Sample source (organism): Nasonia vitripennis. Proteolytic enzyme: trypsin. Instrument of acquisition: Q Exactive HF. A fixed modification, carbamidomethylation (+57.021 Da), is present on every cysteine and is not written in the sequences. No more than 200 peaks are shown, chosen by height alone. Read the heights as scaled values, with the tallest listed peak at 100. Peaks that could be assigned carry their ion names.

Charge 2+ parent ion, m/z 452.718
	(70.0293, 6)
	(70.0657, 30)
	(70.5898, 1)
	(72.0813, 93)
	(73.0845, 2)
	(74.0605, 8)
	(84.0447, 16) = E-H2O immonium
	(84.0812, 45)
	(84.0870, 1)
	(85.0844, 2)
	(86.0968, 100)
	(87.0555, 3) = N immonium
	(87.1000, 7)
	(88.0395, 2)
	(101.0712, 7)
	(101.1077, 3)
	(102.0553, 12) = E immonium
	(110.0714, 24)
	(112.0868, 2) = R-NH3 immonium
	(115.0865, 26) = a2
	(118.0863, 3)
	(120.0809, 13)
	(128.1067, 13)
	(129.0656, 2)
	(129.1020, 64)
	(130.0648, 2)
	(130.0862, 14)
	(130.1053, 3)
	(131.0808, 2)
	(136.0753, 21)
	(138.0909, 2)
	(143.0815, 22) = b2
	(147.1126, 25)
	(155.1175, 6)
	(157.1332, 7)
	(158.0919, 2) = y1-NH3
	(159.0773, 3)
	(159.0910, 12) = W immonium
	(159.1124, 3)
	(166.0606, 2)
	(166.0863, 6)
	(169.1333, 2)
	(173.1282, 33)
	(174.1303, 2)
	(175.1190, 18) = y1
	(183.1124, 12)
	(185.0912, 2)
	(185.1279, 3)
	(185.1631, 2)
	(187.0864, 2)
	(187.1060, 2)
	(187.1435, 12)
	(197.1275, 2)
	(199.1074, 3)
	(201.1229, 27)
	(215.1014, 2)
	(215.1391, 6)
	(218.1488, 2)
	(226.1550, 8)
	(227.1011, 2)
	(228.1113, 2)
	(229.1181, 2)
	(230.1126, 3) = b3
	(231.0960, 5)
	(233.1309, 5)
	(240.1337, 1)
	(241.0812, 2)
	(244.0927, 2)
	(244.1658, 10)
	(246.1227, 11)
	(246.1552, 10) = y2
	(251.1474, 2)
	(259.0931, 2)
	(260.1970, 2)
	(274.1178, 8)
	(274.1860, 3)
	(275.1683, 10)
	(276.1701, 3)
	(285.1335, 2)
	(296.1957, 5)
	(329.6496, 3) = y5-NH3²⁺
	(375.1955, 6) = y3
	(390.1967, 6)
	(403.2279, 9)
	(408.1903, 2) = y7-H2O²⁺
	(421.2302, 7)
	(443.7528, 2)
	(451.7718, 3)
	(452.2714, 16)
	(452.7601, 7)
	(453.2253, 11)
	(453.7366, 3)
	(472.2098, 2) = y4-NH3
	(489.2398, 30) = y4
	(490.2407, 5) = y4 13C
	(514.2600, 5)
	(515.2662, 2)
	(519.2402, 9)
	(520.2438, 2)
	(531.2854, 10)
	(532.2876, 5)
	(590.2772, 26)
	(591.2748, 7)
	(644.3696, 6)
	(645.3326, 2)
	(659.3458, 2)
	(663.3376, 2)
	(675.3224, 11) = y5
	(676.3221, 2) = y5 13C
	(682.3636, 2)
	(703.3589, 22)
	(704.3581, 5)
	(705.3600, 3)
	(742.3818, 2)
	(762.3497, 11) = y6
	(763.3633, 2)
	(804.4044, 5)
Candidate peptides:
  AASWNEAR 0.99
Molecular formula: C38H57N13O13 | Bonds covered: 6 of 7 | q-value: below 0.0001 | Observed mass: 903.421 Da
Likely interfering peptide: VTLAEDGAK/2 at m/z 452.24, with y1 147.11, b2 201.12, y2 218.15, y3 275.17, y4 390.20, y5 519.24, y6 590.28, y7 703.36, y8 804.40